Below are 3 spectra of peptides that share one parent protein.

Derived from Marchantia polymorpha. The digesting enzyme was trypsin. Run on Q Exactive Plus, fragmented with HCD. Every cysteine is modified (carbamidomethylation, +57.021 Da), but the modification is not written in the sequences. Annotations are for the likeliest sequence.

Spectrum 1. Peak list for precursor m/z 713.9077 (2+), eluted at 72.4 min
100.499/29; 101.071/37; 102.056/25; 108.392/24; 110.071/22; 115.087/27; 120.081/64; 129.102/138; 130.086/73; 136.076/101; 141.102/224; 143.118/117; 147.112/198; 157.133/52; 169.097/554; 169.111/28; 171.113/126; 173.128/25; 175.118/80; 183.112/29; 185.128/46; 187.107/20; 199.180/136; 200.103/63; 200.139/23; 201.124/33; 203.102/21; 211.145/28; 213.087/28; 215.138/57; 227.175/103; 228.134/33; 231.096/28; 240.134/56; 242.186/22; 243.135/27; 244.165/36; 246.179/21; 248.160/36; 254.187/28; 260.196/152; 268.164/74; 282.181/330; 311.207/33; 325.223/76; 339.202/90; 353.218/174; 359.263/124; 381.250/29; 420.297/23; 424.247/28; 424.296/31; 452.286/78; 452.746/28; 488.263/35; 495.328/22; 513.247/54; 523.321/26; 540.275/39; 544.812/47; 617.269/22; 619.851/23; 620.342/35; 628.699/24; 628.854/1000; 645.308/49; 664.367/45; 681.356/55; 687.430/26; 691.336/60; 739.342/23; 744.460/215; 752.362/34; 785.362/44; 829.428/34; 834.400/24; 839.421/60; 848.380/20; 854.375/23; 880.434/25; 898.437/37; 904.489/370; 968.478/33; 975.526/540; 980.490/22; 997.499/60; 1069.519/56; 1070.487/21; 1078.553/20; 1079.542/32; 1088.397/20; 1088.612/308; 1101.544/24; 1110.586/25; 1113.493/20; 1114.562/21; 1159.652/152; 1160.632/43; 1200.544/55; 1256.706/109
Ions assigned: 628.85: y12²⁺, 169.10: int(AP), 975.53: y9, 904.49: y8, 282.18: int(PAL), 1088.61: y10, 141.10: int(AP-CO), 744.46: y7, 147.11: y1, 353.22: int(APAL), 260.20: y2, 1159.65: y11, 129.10: y1-H2O, 171.11: b2, 359.26: y3, 143.12: a2, 1256.71: y12, 339.20: b4, 452.29: b5, 268.16: b3, 130.09: y1-NH3, 215.14: int(TI), 240.13: int(APA), 513.25: int(PALAC), 157.13: int(AL-CO), 544.81: y10²⁺, 185.13: int(AL), 664.37: y13²⁺, 488.26: y9²⁺, 620.34: y12-NH3²⁺, 311.21: a4, 452.75: y8²⁺, 687.43: y6, 523.32: b6, 619.85: y12-H2O²⁺, 495.33: a6, 242.19: y2-H2O
Leading candidate: VAPALACGNTIVLK
Confidence: 99%

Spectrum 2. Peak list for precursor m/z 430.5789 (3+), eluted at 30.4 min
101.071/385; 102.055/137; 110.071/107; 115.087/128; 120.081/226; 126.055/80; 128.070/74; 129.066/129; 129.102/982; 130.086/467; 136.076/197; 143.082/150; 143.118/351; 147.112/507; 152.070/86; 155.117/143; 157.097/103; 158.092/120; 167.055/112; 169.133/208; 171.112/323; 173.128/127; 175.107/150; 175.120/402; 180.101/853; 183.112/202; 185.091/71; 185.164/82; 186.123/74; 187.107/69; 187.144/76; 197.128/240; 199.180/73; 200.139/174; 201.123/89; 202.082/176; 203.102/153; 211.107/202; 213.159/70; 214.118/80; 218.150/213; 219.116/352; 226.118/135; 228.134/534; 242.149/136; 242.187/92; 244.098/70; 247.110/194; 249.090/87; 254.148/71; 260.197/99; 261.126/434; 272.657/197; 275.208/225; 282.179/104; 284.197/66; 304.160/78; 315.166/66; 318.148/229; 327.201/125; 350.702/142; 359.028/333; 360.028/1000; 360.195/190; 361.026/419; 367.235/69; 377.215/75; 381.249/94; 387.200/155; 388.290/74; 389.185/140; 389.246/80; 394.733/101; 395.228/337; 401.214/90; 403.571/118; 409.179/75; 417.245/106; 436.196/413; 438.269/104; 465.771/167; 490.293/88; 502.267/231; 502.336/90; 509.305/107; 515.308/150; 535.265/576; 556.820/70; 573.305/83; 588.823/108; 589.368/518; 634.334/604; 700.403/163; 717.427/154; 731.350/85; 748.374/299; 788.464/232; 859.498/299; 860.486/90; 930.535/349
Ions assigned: 129.10: y1-H2O, 589.37: y5, 147.11: y1, 130.09: y1-NH3, 261.13: b2, 101.07: immonium Q, 930.54: y9, 859.50: y8, 197.13: b2-CH4SO, 788.46: y7, 502.27: b5, 318.15: int(M[Oxidation]VA), 275.21: y2, 360.20: b3, 465.77: y9²⁺, 700.40: y6-NH3, 717.43: y6, 515.31: y10²⁺, 350.70: y6-NH3²⁺, 389.19: int(M[Oxidation]VAA), 242.15: int(VAA), 588.82: y11²⁺, 509.31: b6-CH4SO, 438.27: b5-CH4SO, 394.73: y7²⁺, 502.34: y4, 573.31: b6, 214.12: int(AAA), 388.29: y3, 556.82: y11-CH4SO²⁺, 367.24: b4-CH4SO, 315.17: int(SNL)
Leading candidate: IM[Oxidation]VAAAQSNLKK
Confidence: 99%

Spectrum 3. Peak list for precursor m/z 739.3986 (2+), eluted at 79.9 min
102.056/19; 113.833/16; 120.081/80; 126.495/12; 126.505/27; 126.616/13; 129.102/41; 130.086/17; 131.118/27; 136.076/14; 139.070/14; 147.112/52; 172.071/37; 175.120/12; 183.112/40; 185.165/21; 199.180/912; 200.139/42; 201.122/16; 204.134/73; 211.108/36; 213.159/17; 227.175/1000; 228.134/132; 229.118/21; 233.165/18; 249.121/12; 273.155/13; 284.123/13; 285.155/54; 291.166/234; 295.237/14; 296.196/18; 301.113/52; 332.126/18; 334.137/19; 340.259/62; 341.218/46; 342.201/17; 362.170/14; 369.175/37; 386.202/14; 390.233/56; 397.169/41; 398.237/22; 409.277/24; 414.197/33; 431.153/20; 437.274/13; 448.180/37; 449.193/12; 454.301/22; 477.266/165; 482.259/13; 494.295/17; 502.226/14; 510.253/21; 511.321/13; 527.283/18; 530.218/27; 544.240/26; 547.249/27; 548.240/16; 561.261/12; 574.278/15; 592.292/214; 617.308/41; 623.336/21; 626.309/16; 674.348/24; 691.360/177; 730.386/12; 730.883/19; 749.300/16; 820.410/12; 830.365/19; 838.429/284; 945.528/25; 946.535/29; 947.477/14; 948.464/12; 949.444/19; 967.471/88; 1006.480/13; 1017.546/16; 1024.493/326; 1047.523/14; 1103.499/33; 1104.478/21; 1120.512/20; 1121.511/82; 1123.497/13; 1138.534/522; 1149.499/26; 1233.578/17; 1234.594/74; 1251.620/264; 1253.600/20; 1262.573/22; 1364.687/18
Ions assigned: 227.18: b2, 199.18: a2, 1138.53: y11, 1024.49: y10, 838.43: y8, 1251.62: y12, 291.17: y3, 592.29: y6, 691.36: y7, 477.27: y5, 228.13: int(IN), 967.47: y9, 1121.51: y11-NH3, 120.08: immonium F, 1234.59: y12-NH3, 204.13: y2, 340.26: b3, 390.23: y4, 285.16: int(ING), 147.11: y1, 301.11: int(NGE), 341.22: int(LIN), 200.14: int(IN-CO), 129.10: y1-H2O, 617.31: y12-H2O²⁺, 172.07: int(NG), 448.18: int(NGEF), 414.20: int(INGE), 398.24: int(LING), 454.30: b4, 623.34: b6-NH3, 334.14: int(GEF), 730.88: precursor-NH3²⁺, 102.06: immonium E, 494.30: b5-NH3, 130.09: y1-NH3, 626.31: y12²⁺, 574.28: y6-H2O, 362.17: int(FVD), 511.32: b5, 437.27: b4-NH3, 273.16: y3-H2O, 1006.48: y10-H2O, 561.26: y11-NH3²⁺, 820.41: y8-H2O, 730.39: precursor-H2O²⁺
Leading candidate: LLINGEFVDSVSGK
Confidence: 99%

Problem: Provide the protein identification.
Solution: Aldehyde dehydrogenase domain-containing protein (AXG93_3825s1230, A0A176W9A7).

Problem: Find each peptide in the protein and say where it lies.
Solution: LLINGEFVDSVSGK (76-89), VAPALACGNTIVLK (232-245), IMVAAAQSNLKK (306-317).

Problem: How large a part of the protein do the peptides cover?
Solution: Of the 554 residues in the protein, the peptides cover 40, or 7%.